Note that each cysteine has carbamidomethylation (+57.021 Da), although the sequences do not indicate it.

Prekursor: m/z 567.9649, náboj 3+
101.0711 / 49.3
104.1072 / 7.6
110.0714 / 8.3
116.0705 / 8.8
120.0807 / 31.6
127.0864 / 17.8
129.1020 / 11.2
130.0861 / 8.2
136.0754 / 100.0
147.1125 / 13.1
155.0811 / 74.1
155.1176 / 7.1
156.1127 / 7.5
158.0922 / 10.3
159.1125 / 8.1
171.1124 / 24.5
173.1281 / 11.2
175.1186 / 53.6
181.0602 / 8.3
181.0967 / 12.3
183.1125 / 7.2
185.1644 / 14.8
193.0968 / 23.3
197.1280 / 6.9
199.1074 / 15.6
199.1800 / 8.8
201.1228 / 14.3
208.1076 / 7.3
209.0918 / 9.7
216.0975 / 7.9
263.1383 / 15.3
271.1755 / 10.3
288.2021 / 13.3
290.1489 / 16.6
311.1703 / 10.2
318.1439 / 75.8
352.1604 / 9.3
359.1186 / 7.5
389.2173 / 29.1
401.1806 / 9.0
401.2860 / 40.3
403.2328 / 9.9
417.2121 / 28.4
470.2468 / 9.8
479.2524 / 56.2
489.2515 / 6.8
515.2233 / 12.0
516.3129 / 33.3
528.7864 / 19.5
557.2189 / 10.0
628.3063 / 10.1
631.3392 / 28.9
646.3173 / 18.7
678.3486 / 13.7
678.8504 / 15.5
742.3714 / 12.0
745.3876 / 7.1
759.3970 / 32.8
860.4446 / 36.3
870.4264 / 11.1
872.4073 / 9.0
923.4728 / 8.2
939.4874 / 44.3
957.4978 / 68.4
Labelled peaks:
m/z 175.1186: y1
m/z 288.2021: y2
m/z 401.2860: y3
m/z 516.3129: y4
m/z 631.3392: y5
m/z 759.3970: y6
m/z 860.4446: y7
m/z 957.4978: y8
m/z 479.2524: y8++
m/z 528.7864: y9++
m/z 201.1228: b2
m/z 646.3173: b6
m/z 745.3876: b7
m/z 158.0922: y1-NH3
m/z 271.1755: y2-NH3
m/z 742.3714: y6-NH3
m/z 939.4874: y8-H2O
m/z 470.2468: y8-H2O++
m/z 678.3486: y12-H2O++
m/z 183.1125: b2-H2O
m/z 311.1703: b3-H2O
m/z 628.3063: b6-H2O
m/z 173.1281: a2
m/z 127.0864: internal PG-CO
m/z 155.0811: internal PG
m/z 171.1124: internal PT-CO
m/z 181.0967: internal PT-H2O
m/z 197.1280: internal VP
m/z 199.1074: internal PT
m/z 216.0975: internal SQ
m/z 263.1383: internal YV
m/z 318.1439: internal PGY
m/z 359.1186: internal QDD
m/z 417.2121: internal PGYV
m/z 557.2189: internal PTQDD
m/z 101.0711: imm. Q
m/z 136.0754: imm. Y
m/z 678.8504: y12-H2O++ M+1
Candidate peptides: {"ISQPGYVPTQDDILR": 0.99}
Modified residues: none | Formula: C75H120N20O25 | Monoisotopic mass: 1700.8733 Da | Mass error: -0.3 ppm | Share of listed intensity explained: 77% | Cleavages seen: 10 of 14 | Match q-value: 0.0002 | Species: Brugia malayi | Measured neutral mass: 1700.873 Da | Stretches of unproven order: I1-S2, Q3-Y6

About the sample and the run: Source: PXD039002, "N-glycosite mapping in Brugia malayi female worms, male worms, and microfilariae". The origin of the sample is Brugia malayi. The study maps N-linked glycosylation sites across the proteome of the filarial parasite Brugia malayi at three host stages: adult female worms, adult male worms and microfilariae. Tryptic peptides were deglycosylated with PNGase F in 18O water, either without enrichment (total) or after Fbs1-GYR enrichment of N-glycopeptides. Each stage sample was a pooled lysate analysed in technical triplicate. Sample details: material: microfilariae; time: microfilariae; treatment: PNGase F deglycosylation in 18O water; extract: total tryptic peptides (no enrichment). Digestion enzyme: trypsin. The instrument in this experiment was Q Exactive; ions were fragmented by HCD.